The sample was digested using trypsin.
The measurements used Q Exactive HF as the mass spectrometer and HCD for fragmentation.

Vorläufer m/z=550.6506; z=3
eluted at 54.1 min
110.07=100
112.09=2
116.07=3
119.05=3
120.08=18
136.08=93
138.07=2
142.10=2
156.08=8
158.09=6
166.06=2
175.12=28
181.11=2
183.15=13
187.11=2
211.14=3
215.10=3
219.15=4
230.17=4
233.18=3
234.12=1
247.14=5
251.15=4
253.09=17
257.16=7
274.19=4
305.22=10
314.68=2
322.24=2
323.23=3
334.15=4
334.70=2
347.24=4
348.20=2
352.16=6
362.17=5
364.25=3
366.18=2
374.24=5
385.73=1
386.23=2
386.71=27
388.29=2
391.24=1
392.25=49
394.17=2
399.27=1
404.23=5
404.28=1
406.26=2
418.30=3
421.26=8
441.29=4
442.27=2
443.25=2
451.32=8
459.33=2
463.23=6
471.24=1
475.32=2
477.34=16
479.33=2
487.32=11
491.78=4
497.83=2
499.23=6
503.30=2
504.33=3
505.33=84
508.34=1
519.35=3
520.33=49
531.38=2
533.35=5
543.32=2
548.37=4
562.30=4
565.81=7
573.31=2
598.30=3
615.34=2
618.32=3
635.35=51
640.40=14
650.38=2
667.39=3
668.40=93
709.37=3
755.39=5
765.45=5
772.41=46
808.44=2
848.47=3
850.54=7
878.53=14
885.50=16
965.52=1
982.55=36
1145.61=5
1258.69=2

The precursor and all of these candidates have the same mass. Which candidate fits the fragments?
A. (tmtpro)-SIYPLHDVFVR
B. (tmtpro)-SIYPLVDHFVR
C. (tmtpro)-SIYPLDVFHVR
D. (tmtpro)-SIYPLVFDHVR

Pick A, (tmtpro)-SIYPLHDVFVR. Matched b and y ions per candidate: 21 for A, 18 for B, 16 for C and 16 for D.

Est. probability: 99%
Annotation: 175.12 [y(1)] | 274.19 [y(2)] | 421.26 [y(3)] | 520.33 [y(4)] | 635.35 [y(5)] | 772.41 [y(6)] | 386.71 [y(6)^2] | 885.50 [y(7)] | 443.25 [y(7)^2] | 982.55 [y(8)] | 491.78 [y(8)^2] | 1145.61 [y(9)] | 573.31 [y(9)^2] | 1258.69 [y(10)] | 392.25 [b(1)] | 505.33 [b(2)] | 668.40 [b(3)] | 765.45 [b(4)] | 878.53 [b(5)] | 565.81 [b(7)^2] | 615.34 [b(8)^2] | 158.09 [y(1)-17] | 257.16 [y(2)-17] | 404.23 [y(3)-17] | 503.30 [y(4)-17] | 618.32 [y(5)-17] | 755.39 [y(6)-17] | 965.52 [y(8)-17] | 487.32 [b(2)-18] | 650.38 [b(3)-18] | 364.25 [a(1)] | 477.34 [a(2)] | 640.40 [a(3)] | 850.54 [a(5)] | 183.15 [int PL-28] | 187.11 [int DV-28] | 211.14 [int PL] | 215.10 [int DV] | 219.15 [int VF-28] | 247.14 [int VF] | 251.15 [int LH] | 253.09 [int HD] | 348.20 [int PLH] | 352.16 [int HDV] | 362.17 [int DVF] | 366.18 [int LHD] | 463.23 [int PLHD] | 499.23 [int HDVF] | 562.30 [int PLHDV] | 709.37 [int PLHDVF] | 110.07 [imm H] | 112.09 [imm R-17] | 120.08 [imm F] | 136.08 [imm Y] | 305.22 [intact tag]